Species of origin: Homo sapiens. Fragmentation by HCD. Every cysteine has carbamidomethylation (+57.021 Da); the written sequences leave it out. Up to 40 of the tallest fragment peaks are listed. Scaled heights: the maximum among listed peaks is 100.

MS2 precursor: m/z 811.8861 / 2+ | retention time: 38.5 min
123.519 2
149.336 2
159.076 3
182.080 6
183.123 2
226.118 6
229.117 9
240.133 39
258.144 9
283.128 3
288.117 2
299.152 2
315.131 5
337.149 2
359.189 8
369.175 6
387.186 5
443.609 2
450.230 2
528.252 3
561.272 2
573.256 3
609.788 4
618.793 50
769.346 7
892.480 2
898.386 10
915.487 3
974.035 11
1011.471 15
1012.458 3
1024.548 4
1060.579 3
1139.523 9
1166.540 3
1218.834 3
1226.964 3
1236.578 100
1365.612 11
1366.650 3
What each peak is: {"182.080": "y1 +Y", "283.128": "y2 +T", "769.346": "y7", "898.386": "y8 +E", "1011.471": "y9 +L", "1139.523": "y10 +Q", "1236.578": "y11 +P", "618.793": "y11(2+)", "1365.612": "y12 +E", "159.076": "b2 +GT", "258.144": "b3 +V", "387.186": "b4 +E", "609.788": "y11-H2O(2+)", "240.133": "b3-H2O", "369.175": "b4-H2O", "359.189": "a4", "226.118": "PQ internal", "229.117": "VE internal"}
Candidate: GTVEPQLEARGDSTY
Confidence: 0.99
PTMs: none
Elemental formula: C68H107N19O27
Precursor error: -0.5 ppm
Share of listed intensity explained: 81%
Bonds covered: 9 of 14
Source protein: Filamin-A (FLNA, P21333)
Residues: 428-442
Species: Homo sapiens
Precursor neutral mass: 1621.758 Da